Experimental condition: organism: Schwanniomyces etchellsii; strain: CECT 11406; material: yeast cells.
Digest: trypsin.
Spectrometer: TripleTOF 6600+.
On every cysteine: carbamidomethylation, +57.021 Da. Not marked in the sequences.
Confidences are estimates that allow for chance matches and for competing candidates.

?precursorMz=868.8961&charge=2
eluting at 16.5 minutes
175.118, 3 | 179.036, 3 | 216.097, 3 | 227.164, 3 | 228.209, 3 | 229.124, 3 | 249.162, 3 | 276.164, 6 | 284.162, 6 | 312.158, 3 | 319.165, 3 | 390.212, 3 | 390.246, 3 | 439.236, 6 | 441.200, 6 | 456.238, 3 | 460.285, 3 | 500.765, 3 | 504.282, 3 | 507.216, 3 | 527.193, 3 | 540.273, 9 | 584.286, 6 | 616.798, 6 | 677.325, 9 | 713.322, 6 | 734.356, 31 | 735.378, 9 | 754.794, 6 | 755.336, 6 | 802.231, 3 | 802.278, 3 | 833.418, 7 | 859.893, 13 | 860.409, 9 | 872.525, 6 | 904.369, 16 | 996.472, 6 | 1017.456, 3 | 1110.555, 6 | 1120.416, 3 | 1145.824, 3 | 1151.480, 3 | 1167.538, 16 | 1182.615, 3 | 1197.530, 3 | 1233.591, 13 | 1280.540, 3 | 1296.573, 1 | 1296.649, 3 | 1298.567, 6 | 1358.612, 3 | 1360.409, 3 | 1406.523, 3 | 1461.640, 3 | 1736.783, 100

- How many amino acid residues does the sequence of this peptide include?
  A total of 15 residues.

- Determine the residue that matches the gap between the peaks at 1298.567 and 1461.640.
  Delta = 163.073; match: tyrosine (Y) (residue mass 163.063).

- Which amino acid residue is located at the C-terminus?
  Arginine (R)

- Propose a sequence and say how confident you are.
  1. [Gln->pyro-Glu]-QSIEEGNYVGHTYTR - confident

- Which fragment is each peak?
  m/z 175.12: y1 +R
m/z 276.16: y2 +T
m/z 439.24: y3 +Y
m/z 540.27: y4 +T
m/z 677.33: y5 +H
m/z 734.36: y6 +G
m/z 833.42: y7 +V
m/z 996.47: y8 +Y
m/z 1167.54: y10 +GN
m/z 584.29: y10^2
m/z 1296.57: y11 +E
m/z 713.32: y12^2 +E
m/z 312.16: b3 +[Gln->pyro-Glu]-QSI
m/z 441.20: b4 +E
m/z 904.37: b8
m/z 1197.53: b11 +VGH
m/z 1298.57: b12 +T
m/z 1461.64: b13 +Y
m/z 1280.54: b12-18
m/z 284.16: a3
m/z 859.89: p-18^2
m/z 1736.78: p

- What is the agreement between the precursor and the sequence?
  -1.5 ppm, based on a calculated m/z of 868.8974.

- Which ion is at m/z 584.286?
  m/z 584.286 is identified as y10^2, representing the last 10 residues (GNYVGHTYTR), charge 2+.

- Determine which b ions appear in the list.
  b3, b4, b8, b11, b12 and b13.

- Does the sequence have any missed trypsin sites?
  The peptide contains none.